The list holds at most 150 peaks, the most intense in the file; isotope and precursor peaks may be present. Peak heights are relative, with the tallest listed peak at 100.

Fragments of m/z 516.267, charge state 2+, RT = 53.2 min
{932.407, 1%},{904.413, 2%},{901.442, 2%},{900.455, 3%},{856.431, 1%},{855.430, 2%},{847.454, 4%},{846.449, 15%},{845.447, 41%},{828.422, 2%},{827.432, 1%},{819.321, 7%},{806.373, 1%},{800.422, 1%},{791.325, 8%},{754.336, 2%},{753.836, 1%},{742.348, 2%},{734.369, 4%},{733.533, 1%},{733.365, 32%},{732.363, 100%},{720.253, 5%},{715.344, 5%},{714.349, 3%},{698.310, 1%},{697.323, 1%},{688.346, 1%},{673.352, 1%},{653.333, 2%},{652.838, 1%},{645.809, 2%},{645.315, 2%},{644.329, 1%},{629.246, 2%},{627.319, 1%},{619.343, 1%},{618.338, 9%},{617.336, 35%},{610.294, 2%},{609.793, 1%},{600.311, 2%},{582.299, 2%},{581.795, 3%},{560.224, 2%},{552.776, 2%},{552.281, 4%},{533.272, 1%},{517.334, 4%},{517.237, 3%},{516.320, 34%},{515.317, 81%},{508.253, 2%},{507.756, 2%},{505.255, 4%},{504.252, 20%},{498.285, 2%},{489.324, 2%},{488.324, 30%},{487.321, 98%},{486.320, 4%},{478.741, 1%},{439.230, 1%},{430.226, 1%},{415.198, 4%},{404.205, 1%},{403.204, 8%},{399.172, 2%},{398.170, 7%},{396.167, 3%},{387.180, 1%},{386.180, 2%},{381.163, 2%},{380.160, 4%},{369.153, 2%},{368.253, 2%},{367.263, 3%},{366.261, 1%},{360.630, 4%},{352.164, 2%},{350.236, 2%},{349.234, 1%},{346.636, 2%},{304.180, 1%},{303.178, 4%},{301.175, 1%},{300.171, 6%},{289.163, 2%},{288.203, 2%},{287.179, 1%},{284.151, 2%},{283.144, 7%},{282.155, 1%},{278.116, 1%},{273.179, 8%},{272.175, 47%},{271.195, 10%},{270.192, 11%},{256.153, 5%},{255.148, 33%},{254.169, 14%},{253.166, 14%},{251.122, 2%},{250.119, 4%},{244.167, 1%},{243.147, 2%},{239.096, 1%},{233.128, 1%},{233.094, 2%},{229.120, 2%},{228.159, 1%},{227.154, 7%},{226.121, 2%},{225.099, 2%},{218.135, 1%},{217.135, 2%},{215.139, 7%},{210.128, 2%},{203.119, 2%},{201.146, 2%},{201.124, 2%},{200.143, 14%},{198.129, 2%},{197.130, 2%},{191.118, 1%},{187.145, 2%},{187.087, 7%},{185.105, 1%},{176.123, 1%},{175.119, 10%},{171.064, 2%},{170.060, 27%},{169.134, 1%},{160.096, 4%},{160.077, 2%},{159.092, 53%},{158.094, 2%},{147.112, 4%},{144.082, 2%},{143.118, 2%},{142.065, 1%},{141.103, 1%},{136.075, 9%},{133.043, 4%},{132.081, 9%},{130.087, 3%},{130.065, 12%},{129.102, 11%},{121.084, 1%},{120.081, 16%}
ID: WLDLTNNR (confidence 99%)
Modifications: none
Molecular formula: C45H70N14O14
Share of listed intensity explained: 41%
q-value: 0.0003
Organism: Dicentrarchus labrax
Observed mass: 1030.519 Da
Order not fixed by the main ion series: none
Identified fragments: 158.094 [y1-NH3]; 159.092 [imm(W)]; 160.096 [imm(W) iso1]; 175.119 [y1]; 176.123 [y1 iso1]; 187.145 [int(LT-CO)]; 197.130 [int(LT-H2O)]; 201.124 [int(LD-CO)]; 215.139 [int(LT)]; 229.120 [int(LD)]; 272.175 [a2]; 273.179 [a2 iso1]; 289.163 [y2]; 300.171 [b2]; 301.175 [b2 iso1]; 386.180 [y3-NH3]; 403.204 [y3]; 404.205 [y3 iso1]; 415.198 [b3]; 504.252 [y4]; 505.255 [y4 iso1]; 507.756 [precursor-NH3++]; 508.253 [precursor-NH3++ iso1]; 600.311 [y5-NH3]; 617.336 [y5]; 618.338 [y5 iso1]; 619.343 [y5 iso2]; 714.349 [y6-H2O]; 732.363 [y6]; 733.365 [y6 iso1]; 734.369 [y6 iso2]; 827.432 [y7-H2O]; 828.422 [y7-NH3]; 845.447 [y7]; 846.449 [y7 iso1]; 847.454 [y7 iso2]

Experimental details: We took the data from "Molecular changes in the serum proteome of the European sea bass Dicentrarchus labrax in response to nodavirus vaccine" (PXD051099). The sample is from Dicentrarchus labrax. Recorded for this sample: material: blood serum. The sample was digested using trypsin. MS used: Orbitrap Exploris 480.